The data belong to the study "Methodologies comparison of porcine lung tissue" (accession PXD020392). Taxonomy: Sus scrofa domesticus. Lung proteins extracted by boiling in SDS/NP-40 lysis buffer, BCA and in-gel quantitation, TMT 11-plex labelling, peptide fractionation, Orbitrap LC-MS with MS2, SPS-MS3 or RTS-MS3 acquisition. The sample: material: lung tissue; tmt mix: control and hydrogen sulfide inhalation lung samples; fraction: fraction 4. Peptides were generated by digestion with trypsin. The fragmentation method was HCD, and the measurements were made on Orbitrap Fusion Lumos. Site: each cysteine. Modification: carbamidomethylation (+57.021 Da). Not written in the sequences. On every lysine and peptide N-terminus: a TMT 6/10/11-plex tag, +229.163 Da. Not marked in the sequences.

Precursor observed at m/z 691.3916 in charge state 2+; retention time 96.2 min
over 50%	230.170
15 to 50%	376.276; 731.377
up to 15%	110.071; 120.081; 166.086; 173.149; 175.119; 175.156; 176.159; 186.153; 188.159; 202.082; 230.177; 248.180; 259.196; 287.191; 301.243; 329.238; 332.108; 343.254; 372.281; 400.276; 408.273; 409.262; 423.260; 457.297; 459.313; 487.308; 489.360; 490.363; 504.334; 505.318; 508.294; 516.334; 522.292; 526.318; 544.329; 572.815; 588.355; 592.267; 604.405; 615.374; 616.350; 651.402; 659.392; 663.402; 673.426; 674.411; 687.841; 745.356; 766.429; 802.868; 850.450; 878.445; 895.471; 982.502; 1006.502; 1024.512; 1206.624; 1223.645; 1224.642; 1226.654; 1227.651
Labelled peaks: y1 +K 376.276, y2 +Q 504.334, y3 +F 651.402, y4 +D 766.429, y5 +E 895.471, y6 +S 982.502, b1 +G 287.191, b2 +L 400.276, b3 +S 487.308, b4 +E 616.350, b5 +D 731.377, b6 +F 878.445, b7 +Q 1006.502, a1 259.196, a2 372.281, a3 459.313, a4 588.355, a6 850.450, internal SED 332.108, Imm-F 120.081, tag ion 230.170
Proposed peptide: GLSEDFQK
Match confidence: near certain, 99%
PTMs: only the fixed ones; Chemical formula: C56[13C]8H102N12[15N]2O19; Calculated monoisotopic mass: 1380.7655 Da; Intensity explained: 57%; Bond coverage: 7 of 7; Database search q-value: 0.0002